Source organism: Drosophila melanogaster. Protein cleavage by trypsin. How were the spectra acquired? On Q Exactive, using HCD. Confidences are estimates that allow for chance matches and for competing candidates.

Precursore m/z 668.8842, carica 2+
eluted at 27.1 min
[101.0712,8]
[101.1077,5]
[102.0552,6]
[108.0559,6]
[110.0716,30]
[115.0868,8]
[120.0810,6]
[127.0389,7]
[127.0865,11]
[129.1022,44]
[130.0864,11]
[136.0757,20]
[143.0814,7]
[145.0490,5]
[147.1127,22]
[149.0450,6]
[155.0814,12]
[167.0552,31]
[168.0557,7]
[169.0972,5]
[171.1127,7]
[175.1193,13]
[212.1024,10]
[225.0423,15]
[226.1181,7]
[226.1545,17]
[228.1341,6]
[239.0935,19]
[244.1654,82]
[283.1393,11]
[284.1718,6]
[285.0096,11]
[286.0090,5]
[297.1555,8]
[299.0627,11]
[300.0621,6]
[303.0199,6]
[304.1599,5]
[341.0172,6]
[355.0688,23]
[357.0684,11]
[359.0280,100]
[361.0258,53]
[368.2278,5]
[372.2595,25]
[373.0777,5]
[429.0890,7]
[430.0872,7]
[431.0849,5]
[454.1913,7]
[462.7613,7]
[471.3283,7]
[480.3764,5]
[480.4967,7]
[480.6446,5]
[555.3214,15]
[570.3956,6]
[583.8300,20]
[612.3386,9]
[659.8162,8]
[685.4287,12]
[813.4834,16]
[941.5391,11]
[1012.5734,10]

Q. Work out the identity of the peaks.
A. [(147.1127, "y1"), (244.1654, "y2"), (372.2595, "y3"), (471.3283, "y4"), (570.3956, "y5"), (685.4287, "y6"), (813.4834, "y7"), (941.5391, "y8"), (1012.5734, "y9"), (555.3214, "y10^2"), (583.8300, "y11^2"), (612.3386, "y12^2"), (171.1127, "b2"), (228.1341, "b3"), (129.1022, "y1-H2O"), (130.0864, "y1-NH3"), (226.1545, "y2-H2O"), (462.7613, "y8-NH3^2"), (212.1024, "int GGP"), (226.1181, "int GPA"), (283.1393, "int GGPA"), (297.1555, "int PAQ"), (101.0712, "Q immonium"), (101.1077, "K immonium")]

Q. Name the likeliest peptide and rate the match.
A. LGGPAQQDVVKPK (prob. 0.99)

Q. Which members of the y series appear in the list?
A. y1, y2, y3, y4, y5, y6, y7, y8, y9, y10, y11 and y12.

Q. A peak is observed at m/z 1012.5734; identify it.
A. It is y9 at m/z 1012.5734: the last 9 residues (AQQDVVKPK), charge 1+.